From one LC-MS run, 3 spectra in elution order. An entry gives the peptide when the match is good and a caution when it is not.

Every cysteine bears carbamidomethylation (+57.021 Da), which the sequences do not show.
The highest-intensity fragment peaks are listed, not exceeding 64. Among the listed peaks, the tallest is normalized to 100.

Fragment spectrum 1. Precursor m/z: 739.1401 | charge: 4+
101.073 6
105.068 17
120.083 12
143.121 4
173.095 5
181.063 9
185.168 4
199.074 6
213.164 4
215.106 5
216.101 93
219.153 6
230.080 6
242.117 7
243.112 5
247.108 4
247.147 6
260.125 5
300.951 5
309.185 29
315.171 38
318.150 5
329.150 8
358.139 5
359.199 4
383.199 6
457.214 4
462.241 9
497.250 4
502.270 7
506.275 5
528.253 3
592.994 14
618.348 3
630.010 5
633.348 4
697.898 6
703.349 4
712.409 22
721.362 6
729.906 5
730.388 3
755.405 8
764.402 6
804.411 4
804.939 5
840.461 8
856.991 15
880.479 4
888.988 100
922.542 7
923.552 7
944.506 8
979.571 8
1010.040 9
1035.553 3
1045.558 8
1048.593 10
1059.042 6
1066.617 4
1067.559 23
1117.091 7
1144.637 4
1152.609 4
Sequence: SQVFSTAVDNQPAVDIHVLQGERPM(+15.99)AK (prob. 99%)
Modifications: oxidation on M25
Ions assigned:
101.073 6 imm Q
105.068 17 ?
120.083 12 imm F
143.121 4 ?
173.095 5 TA internal
181.063 9 ?
185.168 4 VL-CO internal
199.074 6 b2-NH3
213.164 4 VL internal
215.106 5 VD internal
216.101 93 b2
219.153 6 VF-CO internal
230.080 6 DN internal
242.117 7 ?
243.112 5 NQ internal
247.108 4 ?
247.147 6 VF internal
260.125 5 ?
300.951 5 ?
309.185 29 ?
315.171 38 b3
318.150 5 ?
329.150 8 VDN internal
358.139 5 DNQ internal
359.199 4 STAV internal
383.199 6 PAVD internal
457.214 4 VDNQ internal
462.241 9 b4
497.250 4 ?
502.270 7 ?
506.275 5 ?
528.253 3 ?
592.994 14 y16+++
618.348 3 y5
630.010 5 ?
633.348 4 PAVDIH internal
697.898 6 y12++
703.349 4 b7-H2O
712.409 22 ?
721.362 6 b7
729.906 5 ?
730.388 3 ?
755.405 8 y13++
764.402 6 ?
804.411 4 y7
804.939 5 y14++
840.461 8 y15++
856.991 15 y16-CH4SO++
880.479 4 y16-NH3++
888.988 100 y16++
922.542 7 ?
923.552 7 ?
944.506 8 y17-NH3++
979.571 8 ?
1010.040 9 y18++
1035.553 3 y19-CH4SO++
1045.558 8 y9
1048.593 10 ?
1059.042 6 y19-NH3++
1066.617 4 ?
1067.559 23 y19++
1117.091 7 y20++
1144.637 4 y10
1152.609 4 y21++

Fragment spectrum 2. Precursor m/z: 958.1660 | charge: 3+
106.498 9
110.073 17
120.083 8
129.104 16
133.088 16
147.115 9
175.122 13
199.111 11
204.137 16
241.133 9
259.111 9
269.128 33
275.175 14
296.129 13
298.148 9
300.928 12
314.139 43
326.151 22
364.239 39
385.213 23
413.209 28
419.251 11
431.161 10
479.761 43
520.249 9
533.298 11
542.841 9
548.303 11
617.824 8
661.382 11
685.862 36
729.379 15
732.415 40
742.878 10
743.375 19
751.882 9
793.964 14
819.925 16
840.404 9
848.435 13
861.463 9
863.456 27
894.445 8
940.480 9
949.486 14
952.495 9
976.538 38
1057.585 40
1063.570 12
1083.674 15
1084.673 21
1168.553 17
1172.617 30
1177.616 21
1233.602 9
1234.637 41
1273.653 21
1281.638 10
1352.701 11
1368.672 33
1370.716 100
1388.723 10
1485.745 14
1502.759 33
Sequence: LLHPDGVMLSNGPGNPTDVPEALEMIR (prob. 99%)
Modifications: none
Ions assigned:
106.498 9 ?
110.073 17 imm H
120.083 8 ?
129.104 16 ?
133.088 16 ?
147.115 9 ?
175.122 13 y1
199.111 11 PT internal
204.137 16 ?
241.133 9 ?
259.111 9 ?
269.128 33 NGP internal
275.175 14 ?
296.129 13 PTD-H2O internal
298.148 9 ?
300.928 12 ?
314.139 43 PTD internal
326.151 22 NGPG internal
364.239 39 b3
385.213 23 ?
413.209 28 PTDV internal
419.251 11 y3
431.161 10 ?
479.761 43 y8++
520.249 9 ?
533.298 11 ?
542.841 9 ?
548.303 11 y4
617.824 8 b12++
661.382 11 y5
685.862 36 y12++
729.379 15 ?
732.415 40 b7
742.878 10 y13++
743.375 19 b15-NH3++
751.882 9 b15++
793.964 14 ?
819.925 16 y15++
840.404 9 ?
848.435 13 y16++
861.463 9 y7
863.456 27 b8
894.445 8 ?
940.480 9 ?
949.486 14 b19-NH3++
952.495 9 prec-NH3+++
976.538 38 b9
1057.585 40 y9
1063.570 12 b10
1083.674 15 ?
1084.673 21 ?
1168.553 17 ?
1172.617 30 y10
1177.616 21 b11
1233.602 9 ?
1234.637 41 b12
1273.653 21 y11
1281.638 10 ?
1352.701 11 y12-H2O
1368.672 33 ?
1370.716 100 y12
1388.723 10 b14
1485.745 14 b15-NH3
1502.759 33 b15

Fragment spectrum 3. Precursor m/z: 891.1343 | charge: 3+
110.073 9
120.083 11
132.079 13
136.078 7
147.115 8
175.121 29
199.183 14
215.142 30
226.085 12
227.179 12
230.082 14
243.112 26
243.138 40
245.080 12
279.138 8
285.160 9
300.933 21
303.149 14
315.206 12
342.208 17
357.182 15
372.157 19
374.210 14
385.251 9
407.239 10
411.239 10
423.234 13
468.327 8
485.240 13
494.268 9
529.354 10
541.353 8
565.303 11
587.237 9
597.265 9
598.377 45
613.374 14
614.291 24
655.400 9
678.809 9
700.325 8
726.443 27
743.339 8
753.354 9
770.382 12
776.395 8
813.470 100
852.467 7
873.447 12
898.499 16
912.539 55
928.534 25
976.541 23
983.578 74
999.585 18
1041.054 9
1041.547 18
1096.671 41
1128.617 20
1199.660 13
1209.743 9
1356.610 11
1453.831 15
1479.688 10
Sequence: IENQEGVDNIDEILKISDGLMVAR (prob. 65%)
Ions assigned:
110.073 9 ?
120.083 11 ?
132.079 13 ?
136.078 7 ?
147.115 8 ?
175.121 29 y1
199.183 14 ?
215.142 30 a2
226.085 12 ?
227.179 12 ?
230.082 14 ?
243.112 26 ?
243.138 40 b2
245.080 12 ?
279.138 8 ?
285.160 9 ?
300.933 21 ?
303.149 14 ?
315.206 12 ?
342.208 17 ?
357.182 15 b3
372.157 19 ?
374.210 14 ?
385.251 9 ?
407.239 10 ?
411.239 10 ?
423.234 13 ?
468.327 8 ?
485.240 13 b4
494.268 9 ?
529.354 10 ?
541.353 8 ?
565.303 11 ?
587.237 9 ?
597.265 9 b5-NH3
598.377 45 ?
613.374 14 ?
614.291 24 b5
655.400 9 ?
678.809 9 ?
700.325 8 ?
726.443 27 ?
743.339 8 ?
753.354 9 b7-NH3
770.382 12 b7
776.395 8 ?
813.470 100 ?
852.467 7 ?
873.447 12 ?
898.499 16 ?
912.539 55 ?
928.534 25 ?
976.541 23 ?
983.578 74 ?
999.585 18 ?
1041.054 9 ?
1041.547 18 ?
1096.671 41 ?
1128.617 20 ?
1199.660 13 ?
1209.743 9 ?
1356.610 11 b12
1453.831 15 ?
1479.688 10 ?

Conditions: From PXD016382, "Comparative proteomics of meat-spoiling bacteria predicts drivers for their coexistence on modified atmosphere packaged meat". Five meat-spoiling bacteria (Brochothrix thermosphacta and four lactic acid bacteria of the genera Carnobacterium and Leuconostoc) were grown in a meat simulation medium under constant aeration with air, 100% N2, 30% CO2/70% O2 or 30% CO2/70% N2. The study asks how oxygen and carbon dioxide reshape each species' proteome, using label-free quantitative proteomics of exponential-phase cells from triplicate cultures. The proteins were cleaved with trypsin. Fragment spectra were generated by HCD and measured on Q Exactive HF-X.